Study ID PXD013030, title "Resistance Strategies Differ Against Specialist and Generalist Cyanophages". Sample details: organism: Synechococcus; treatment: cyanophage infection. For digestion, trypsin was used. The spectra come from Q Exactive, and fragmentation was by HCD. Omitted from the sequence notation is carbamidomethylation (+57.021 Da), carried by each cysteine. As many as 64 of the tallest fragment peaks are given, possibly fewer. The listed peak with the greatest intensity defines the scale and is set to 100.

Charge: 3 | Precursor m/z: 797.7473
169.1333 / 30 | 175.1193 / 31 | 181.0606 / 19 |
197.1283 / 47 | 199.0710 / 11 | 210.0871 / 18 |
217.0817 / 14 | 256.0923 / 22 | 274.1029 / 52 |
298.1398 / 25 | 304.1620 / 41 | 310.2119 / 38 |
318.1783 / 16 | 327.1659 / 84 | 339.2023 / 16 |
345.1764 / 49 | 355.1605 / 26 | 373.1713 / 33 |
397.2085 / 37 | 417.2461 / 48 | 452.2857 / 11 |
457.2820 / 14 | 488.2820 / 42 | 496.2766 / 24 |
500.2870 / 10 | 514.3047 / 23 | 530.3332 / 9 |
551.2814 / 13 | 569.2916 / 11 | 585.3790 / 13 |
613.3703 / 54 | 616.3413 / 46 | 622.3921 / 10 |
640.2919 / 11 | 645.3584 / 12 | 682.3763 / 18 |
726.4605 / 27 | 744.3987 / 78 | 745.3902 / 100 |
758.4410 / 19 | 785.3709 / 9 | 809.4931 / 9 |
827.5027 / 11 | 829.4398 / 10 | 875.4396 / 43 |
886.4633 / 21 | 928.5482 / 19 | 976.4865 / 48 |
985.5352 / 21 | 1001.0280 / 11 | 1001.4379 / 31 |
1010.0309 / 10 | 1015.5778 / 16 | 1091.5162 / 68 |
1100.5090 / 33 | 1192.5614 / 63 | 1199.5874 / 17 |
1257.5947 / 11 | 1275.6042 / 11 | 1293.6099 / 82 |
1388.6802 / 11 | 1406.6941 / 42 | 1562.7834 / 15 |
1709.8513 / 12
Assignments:
internal VP-CO: 169.1333
y1: 175.1193
internal VP: 197.1283
b2-H2O: 199.0710
b2: 217.0817
b3-H2O: 256.0923
b3: 274.1029
y2: 304.1620
internal PVI: 310.2119
internal IFG: 318.1783
a4: 345.1764
b4-H2O: 355.1605
b4: 373.1713
y3: 417.2461
internal PVIF: 457.2820
y4: 488.2820
internal PVIFG: 514.3047
b6-H2O: 551.2814
b6: 569.2916
internal PVIFGV: 613.3703
y5: 616.3413
b7: 682.3763
y6: 744.3987
b8: 829.4398
y7: 875.4396
b9: 886.4633
y8: 976.4865
b10: 985.5352
y18-H2O 2+: 1001.0280
y18 2+: 1010.0309
y9: 1091.5162
y10: 1192.5614
y11-H2O: 1275.6042
y11: 1293.6099
y12-H2O: 1388.6802
y12: 1406.6941
y14: 1562.7834
y15: 1709.8513
Match: ESGVPVIFGVLTTDTMQQALER (99%)
Calculated monoisotopic mass: 2390.2152 Da
Mass error: +2.1 ppm
Intensity explained: 67%
Bond coverage: 19 of 21
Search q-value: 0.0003
Measured neutral mass: 2390.220 Da